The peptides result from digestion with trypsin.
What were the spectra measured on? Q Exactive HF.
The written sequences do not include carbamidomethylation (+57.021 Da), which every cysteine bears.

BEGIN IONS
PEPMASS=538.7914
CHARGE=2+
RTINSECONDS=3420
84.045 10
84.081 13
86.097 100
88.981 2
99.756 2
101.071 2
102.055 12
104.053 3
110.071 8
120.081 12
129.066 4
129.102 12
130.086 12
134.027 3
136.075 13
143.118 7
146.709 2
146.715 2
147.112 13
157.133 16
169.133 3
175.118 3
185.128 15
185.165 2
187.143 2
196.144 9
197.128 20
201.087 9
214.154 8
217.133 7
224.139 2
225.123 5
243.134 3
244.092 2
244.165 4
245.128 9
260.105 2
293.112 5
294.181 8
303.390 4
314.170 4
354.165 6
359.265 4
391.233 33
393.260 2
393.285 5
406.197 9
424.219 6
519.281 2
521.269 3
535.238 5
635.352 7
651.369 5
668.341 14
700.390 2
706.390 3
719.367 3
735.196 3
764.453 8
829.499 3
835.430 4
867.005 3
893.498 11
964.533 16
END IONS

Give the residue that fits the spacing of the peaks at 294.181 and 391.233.
Subtraction gives 97.052, which matches the residue mass of proline (P) (97.053).

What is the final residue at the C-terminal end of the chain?
Lysine (K)

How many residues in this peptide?
9 residues.

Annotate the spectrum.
{"y1 +K": 147.112, "y2 +F": 294.181, "y3 +P": 391.233, "y5 +PF": 635.352, "y6 +A": 706.390, "y7 +E": 835.430, "y1-H2O": 129.102, "y1-NH3": 130.086, "b2-H2O": 224.139, "b2-NH3": 225.123, "b3-NH3": 354.165, "b4-H2O": 424.219, "b5-H2O": 521.269, "b6-H2O": 668.341, "a1": 101.071, "a2": 214.154, "internal EA": 201.087, "internal PF-CO": 217.133, "internal IE": 243.134, "internal PF": 245.128, "imm(E-H2O)": 84.045, "imm(K-NH3)": 84.081, "imm(L/I)": 86.097, "imm(E)": 102.055, "imm(F)": 120.081}

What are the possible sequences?
QIEAPFPFK - 99%
Further peaks fit a co-eluting peptide: IAELYELVK [z=2] - b2 185.128, b3 314.170, y3 359.265, y5 651.369, y6 764.453, y7 893.498, y8 964.533